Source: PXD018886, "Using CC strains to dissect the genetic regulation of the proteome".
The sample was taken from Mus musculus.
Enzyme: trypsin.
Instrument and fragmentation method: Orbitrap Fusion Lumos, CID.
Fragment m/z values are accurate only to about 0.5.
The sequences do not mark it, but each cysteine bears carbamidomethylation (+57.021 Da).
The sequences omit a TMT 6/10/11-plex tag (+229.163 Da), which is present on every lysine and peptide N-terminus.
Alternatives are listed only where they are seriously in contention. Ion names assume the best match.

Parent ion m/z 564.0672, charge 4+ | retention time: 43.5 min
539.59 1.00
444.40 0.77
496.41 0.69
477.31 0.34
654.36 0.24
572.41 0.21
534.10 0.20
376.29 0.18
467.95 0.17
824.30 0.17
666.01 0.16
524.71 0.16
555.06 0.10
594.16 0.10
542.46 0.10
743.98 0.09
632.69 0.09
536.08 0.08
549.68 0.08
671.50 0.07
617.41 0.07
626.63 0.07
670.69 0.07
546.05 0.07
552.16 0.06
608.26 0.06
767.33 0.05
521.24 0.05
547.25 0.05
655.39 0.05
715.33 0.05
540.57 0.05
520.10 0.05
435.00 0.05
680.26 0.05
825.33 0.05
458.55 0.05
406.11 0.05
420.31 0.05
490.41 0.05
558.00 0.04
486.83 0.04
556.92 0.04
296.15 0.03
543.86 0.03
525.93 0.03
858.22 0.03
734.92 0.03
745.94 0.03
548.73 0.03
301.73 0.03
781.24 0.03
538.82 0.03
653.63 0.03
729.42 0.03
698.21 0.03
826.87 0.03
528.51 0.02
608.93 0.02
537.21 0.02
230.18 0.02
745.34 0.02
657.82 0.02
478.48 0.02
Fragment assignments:
376.29  y1 +K
654.36  y3 +N(deam)Y
767.33  y4 +L
824.30  y5 +G
666.01  b9²⁺
444.40  b9³⁺
477.31  b10³⁺ +V
743.98  b11²⁺ +G
496.41  b11³⁺
534.10  b12³⁺ +L
572.41  b13³⁺ +N(deam)
539.59  y2 or b7²⁺
655.39  y3 iso1
825.33  y5 iso1
Candidates, best first:
1. RPAIFTYHDVGLN(deam)YK (high)
Chemical formula: C100[13C]8H163N23[15N]2O27 | Mass error: +1.7 ppm | Share of listed intensity explained: 62% | Bond coverage: 6 of 14 | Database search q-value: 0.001 | Measured neutral mass: 2252.240 Da | Order taken from the database: R1-D9